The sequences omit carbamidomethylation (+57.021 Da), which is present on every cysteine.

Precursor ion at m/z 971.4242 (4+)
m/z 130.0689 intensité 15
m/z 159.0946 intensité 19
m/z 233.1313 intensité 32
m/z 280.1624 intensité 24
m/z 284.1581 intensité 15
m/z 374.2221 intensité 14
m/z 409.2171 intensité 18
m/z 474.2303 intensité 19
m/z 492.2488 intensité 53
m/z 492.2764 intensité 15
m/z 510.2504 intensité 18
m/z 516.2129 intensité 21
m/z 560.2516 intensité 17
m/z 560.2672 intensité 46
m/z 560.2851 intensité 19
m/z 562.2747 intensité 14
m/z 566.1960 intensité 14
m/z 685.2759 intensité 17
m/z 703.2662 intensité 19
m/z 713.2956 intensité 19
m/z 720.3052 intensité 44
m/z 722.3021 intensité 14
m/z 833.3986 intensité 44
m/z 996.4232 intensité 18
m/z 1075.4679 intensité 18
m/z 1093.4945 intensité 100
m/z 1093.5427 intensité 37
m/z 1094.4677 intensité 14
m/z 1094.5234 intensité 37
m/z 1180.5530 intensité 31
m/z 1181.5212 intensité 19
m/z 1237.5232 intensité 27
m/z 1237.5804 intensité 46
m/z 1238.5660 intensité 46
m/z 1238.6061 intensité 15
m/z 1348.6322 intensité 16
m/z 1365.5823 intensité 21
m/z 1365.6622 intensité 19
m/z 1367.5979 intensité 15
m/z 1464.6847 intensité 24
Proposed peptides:
1. EPVTTPCGHNFCGSCLNETWAVQGSPYLCPQCR	0.60
Identified fragments: 159.0946: W immonium, 409.2171: b4-H2O, 510.2504: b5-H2O, 560.2672: y4, 703.2662: y5-NH3, 720.3052: y5, 833.3986: y6, 996.4232: y7, 1075.4679: b10-H2O, 1093.4945: b10, 1180.5530: y9, 1237.5232: y10, 1365.5823: y11, 1464.6847: y12

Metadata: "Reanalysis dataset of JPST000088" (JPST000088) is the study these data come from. The biological material was derived from Homo sapiens. Proteins were cut into peptides with trypsin. The instrument was TripleTOF 5600.